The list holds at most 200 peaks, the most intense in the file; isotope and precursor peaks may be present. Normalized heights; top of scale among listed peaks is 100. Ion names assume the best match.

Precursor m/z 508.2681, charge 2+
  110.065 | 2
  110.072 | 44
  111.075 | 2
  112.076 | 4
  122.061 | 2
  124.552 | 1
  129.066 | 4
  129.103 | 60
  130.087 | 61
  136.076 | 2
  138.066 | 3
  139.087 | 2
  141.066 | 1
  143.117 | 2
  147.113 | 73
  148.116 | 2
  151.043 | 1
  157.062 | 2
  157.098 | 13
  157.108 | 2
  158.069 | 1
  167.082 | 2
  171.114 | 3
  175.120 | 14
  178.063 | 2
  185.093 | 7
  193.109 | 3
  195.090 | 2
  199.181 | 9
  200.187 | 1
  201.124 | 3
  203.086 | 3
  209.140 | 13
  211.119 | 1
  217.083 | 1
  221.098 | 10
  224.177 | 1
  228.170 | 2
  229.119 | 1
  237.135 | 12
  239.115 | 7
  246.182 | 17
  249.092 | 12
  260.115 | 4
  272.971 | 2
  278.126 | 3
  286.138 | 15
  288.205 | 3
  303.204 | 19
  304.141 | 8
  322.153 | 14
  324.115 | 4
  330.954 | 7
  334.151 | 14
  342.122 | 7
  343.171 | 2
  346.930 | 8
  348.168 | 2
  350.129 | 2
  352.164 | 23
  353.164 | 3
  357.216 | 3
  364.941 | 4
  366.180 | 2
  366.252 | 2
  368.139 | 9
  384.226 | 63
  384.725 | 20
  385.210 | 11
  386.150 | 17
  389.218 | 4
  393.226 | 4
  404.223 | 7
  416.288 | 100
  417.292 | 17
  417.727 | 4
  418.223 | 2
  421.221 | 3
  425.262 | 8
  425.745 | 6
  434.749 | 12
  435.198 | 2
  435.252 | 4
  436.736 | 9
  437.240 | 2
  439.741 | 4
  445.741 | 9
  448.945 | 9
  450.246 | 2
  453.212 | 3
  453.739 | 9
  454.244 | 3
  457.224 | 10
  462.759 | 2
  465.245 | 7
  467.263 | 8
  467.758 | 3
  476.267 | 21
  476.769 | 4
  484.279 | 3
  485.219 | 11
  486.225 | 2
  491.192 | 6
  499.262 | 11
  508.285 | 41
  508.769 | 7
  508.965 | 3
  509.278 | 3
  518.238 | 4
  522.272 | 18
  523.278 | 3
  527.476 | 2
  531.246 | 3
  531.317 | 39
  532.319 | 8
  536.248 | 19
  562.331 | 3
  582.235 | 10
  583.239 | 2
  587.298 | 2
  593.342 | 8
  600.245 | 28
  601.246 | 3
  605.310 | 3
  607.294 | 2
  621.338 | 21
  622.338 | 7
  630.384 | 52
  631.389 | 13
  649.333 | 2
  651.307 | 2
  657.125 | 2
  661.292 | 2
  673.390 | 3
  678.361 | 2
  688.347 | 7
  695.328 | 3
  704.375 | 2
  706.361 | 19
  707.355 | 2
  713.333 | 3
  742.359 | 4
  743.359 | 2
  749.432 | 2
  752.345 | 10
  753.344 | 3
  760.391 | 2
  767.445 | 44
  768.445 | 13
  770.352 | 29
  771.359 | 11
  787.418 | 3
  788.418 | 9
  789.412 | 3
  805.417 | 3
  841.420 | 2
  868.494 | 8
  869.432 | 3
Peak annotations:
147.113,y1
246.182,y2
303.204,y3
416.288,y4
531.317,y5
630.384,y6
767.445,y7
384.226,y7^2+
868.494,y8
434.749,y8^2+
249.092,b2
386.150,b3
485.219,b4
600.245,b5
713.333,b6
770.352,b7
869.432,b8
129.103,y1-H2O
130.087,y1-NH3
228.170,y2-H2O
749.432,y7-H2O
425.745,y8-H2O^2+
185.093,b2-CH4SO
322.153,b3-CH4SO
368.139,b3-H2O
421.221,b4-CH4SO
536.248,b5-CH4SO
582.235,b5-H2O
649.333,b6-CH4SO
695.328,b6-H2O
348.168,b6-H2O^2+
752.345,b7-H2O
221.098,a2
457.224,a4
742.359,a7
476.267,prec-CH4SO^2+
499.262,prec-H2O^2+
143.117,internal LG-CO
157.098,internal GV
171.114,internal LG
201.124,internal DL-CO
209.140,internal HV-CO
211.119,internal TH-CO
229.119,internal DL
237.135,internal HV
239.115,internal TH
352.164,internal HVD
385.210,internal VDLG
453.212,internal THVD
465.245,internal HVDL
110.072,imm H
111.075,imm H M+1
148.116,y1 M+1
353.164,internal HVD M+1
384.725,y7^2+ M+1
417.292,y4 M+1
435.252,y8^2+ M+1
476.769,prec-CH4SO^2+ M+1
486.225,b4 M+1
532.319,y5 M+1
583.239,b5-H2O M+1
601.246,b5 M+1
631.389,y6 M+1
743.359,a7 M+1
753.344,b7-H2O M+1
768.445,y7 M+1
771.359,b7 M+1
Match: M[Oxidation]THVDLGVK, 99%
Elemental formula: C43H74N12O14S; Mass error: +4.8 ppm; Bond coverage: 8 of 8; Protein match: Chaperone Ric-8B (RIC8B, Q9NVN3); Protein's organism: Homo sapiens

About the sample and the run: Species of origin: Homo sapiens. Fragmentation = HCD.